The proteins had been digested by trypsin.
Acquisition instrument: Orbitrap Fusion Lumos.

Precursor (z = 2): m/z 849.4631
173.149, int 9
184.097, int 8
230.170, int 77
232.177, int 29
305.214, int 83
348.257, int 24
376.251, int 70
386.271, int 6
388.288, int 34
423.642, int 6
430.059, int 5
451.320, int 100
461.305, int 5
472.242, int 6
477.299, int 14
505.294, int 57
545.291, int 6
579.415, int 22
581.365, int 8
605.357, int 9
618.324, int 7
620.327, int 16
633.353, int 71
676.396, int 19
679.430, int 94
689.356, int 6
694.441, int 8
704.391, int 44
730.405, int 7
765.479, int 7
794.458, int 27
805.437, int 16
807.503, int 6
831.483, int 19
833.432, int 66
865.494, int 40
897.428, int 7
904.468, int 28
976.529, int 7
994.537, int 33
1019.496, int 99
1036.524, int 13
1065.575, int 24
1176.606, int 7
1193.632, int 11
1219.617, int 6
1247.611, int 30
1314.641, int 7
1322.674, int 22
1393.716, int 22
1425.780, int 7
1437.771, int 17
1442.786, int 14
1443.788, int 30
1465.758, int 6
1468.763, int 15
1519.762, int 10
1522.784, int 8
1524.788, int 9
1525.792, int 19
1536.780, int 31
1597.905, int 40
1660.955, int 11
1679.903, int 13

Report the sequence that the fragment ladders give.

The precursor ion at m/z 849.4631 carries charge 2+, so its neutral mass is 1696.912 Da.

Reading the y ions from the C-terminus, with water plus a proton (19.018) as the start:
y1 451.320: +432.302 = K(+304.21)
y? 679.430: +228.110 = tentatively D + L/I, or E + V, or M + P, order unknown
y? 794.458: +115.028 = D
y? 865.494: +71.036 = A
y? 994.537: +129.043 = E
y? 1065.575: +71.038 = A
y? 1193.632: +128.057 = Q
y? 1322.674: +129.042 = E
Step from the final y ion to the whole peptide (MH+): 375.24 = A with the terminal +304.21

b series, read from the N-terminus, starting from a proton (1.007):
b1 376.251: +375.244 = A with the terminal +304.21
b2 505.294: +129.043 = E
b3 633.353: +128.059 = Q
b4 704.391: +71.038 = A
b5 833.432: +129.041 = E
b6 904.468: +71.036 = A
b7 1019.496: +115.028 = D
b? 1247.611: +228.115 = tentatively D + L/I, or E + V, order unknown
(MH+ - H2O) less the final b ion: 432.30 = K(+304.21)

Result: (+304.21)-AEQAEAD[gap 228.115]K(+304.21), incomplete where a mass is shown.

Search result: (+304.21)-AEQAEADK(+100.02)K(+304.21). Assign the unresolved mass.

- K(+100.02): calculated 228.111, observed 228.115
Calculated mass 1696.913 Da; observed 1696.912 Da.

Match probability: 0.90
Peak assignments: y_1 (451.320), b_7 (1019.496), y_2 (679.430), tag ion (305.214), b_3 (633.353), b_1 (376.251), b_5 (833.432), b_2 (505.294), b_4 (704.391), y_4 (865.494), y_5 (994.537), b_8 (1247.611), b_6 (904.468), y_3 (794.458), y_6 (1065.575), a_1 (348.257), y_8 (1322.674), a_4 (676.396), a_5 (805.437), a_2 (477.299), y_7 (1193.632), a_3 (605.357), y_5-18 (976.529), y_7-17 (1176.606), a_8 (1219.617)